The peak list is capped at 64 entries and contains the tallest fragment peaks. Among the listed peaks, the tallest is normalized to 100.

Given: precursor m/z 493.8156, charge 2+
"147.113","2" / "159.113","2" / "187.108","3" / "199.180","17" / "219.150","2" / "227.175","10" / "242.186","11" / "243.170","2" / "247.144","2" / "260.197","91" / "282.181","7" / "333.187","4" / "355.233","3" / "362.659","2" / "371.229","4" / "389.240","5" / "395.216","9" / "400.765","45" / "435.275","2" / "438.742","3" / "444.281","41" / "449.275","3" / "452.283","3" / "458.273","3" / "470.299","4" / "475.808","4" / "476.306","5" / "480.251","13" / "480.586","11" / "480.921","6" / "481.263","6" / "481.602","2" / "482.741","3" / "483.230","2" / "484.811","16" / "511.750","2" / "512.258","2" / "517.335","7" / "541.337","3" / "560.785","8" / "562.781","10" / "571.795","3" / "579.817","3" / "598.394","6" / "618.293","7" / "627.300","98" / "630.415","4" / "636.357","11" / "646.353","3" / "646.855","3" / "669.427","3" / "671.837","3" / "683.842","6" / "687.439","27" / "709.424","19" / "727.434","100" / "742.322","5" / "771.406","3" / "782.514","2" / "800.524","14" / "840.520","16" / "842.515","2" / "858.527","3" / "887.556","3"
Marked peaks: 147.11 -> y1 +K; 260.20 -> y2 +L; 389.24 -> y3 +Q(deam); 517.34 -> y4 +K; 630.42 -> y5 +L; 687.44 -> y6 +G; 800.52 -> y7 +L; 400.77 -> y7^2; 887.56 -> y8 +S; 444.28 -> y8^2; 187.11 -> b2 +VS; 470.30 -> b5 +LGL; 598.39 -> b6 +K; 727.43 -> b7 +Q(deam); 840.52 -> b8 +L; 242.19 -> y2-18; 243.17 -> y2-17; 371.23 -> y3-18; 435.28 -> y8-18^2; 282.18 -> b3-18; 452.28 -> b5-18; 709.42 -> b7-18; 159.11 -> a2; 484.81 -> parent-18^2
Candidate: VSLGLKQ(deam)LK (firm)
Modified residues: deamidation on Q7; Mass error: -0.5 ppm; Matched intensity: 60%; Cleavages seen: 8 of 8; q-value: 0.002; Observed mass: 985.617 Da

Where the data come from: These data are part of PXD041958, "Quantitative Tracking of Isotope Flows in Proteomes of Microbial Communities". The digesting enzyme was trypsin. Precursors were fragmented using CID; instrument: LTQ Orbitrap Velos.